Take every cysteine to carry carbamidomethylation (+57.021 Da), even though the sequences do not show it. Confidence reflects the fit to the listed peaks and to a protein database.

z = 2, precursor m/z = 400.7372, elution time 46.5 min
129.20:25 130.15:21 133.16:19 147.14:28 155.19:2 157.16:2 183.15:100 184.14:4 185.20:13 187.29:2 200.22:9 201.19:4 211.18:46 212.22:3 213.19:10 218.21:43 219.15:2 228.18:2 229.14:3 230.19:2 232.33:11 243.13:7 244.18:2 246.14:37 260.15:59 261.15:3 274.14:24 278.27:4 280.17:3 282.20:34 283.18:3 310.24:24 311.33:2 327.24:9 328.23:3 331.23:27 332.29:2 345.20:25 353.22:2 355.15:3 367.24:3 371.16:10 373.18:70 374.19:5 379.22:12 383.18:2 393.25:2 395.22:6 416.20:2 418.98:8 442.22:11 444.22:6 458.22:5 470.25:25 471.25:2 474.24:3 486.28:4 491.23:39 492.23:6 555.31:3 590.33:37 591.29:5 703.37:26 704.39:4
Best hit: PLVCIAK
Match confidence: high
PTMs: only the fixed ones; Precursor error: -3.4 ppm; Backbone bonds with an ion: 6 of 6; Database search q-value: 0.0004; Protein match: Liver carboxylesterase 1 (CES1, P23141); Residues: 387-393; Observed mass: 799.460 Da; Stretches of unproven order: none
Interpreted peaks: y1 147.14; y2 218.21; y3 331.23; y4 491.23; y4^2 246.14; y5 590.33; y6 703.37; b2 211.18; b3 310.24; b4 470.25; y1-18 129.20; y2-18 200.22; y4-17 474.24; a2 183.15; a3 282.20; a4 442.22; a5 555.31; b4 13C 471.25; y4 13C 492.23; y5 13C 591.29; y6 13C 704.39

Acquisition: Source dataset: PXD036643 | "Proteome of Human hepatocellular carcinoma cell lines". The biological source of the sample is Homo sapiens. The sample: run type: fraction series; strain: HCCLM3; material: cultured cells; health: hepatocellular carcinoma; medium: DMEM with 10% fetal bovine serum; extract: whole-cell lysate tryptic peptides, high-pH reversed-phase fractionated; fraction: 5. Cleavage enzyme: trypsin. Instrument: Q Exactive HF, HCD. MS2 resolution: low (0.5 m/z tolerance).